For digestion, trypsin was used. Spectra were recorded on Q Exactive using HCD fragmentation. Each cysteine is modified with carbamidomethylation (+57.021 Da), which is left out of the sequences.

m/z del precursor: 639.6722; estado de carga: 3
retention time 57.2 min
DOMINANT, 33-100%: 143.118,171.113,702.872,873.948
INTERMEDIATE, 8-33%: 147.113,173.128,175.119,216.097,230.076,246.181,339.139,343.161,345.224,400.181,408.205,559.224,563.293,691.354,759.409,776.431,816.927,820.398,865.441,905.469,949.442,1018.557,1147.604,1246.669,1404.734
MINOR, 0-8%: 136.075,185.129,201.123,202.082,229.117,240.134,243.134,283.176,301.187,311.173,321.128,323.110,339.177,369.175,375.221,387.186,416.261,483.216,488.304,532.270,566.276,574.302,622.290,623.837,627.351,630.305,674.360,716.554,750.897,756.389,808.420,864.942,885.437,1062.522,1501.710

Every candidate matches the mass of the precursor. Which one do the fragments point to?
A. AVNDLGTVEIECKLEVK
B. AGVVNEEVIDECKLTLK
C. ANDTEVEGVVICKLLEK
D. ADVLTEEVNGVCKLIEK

A = AVNDLGTVEIECKLEVK. The b and y ion matches total 19 for A, 2 for B, 1 for C and 1 for D.

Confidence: 99%
Ions assigned: 143.118 (a2), 873.948 (y15++), 702.872 (y12++), 171.113 (b2), 759.409 (y13++), 1147.604 (y9), 230.076 (internal ND), 816.927 (y14++), 246.181 (y2), 905.469 (y7), 400.181 (b4), 173.128 (internal TV-CO), 865.441 (y15-NH3++), 343.161 (internal NDL), 1404.734 (y12), 1246.669 (y10), 1018.557 (y8), 147.113 (y1), 776.431 (y6), 201.123 (internal TV), 674.360 (y11++), 387.186 (internal DLGT), 375.221 (y3), 202.082 (internal ND-CO), 623.837 (y10++), 808.420 (y14-NH3++), 864.942 (y15-H2O++), 574.302 (y9++), 750.897 (y13-NH3++), 229.117 (internal DL), 243.134 (internal EI), 488.304 (y4)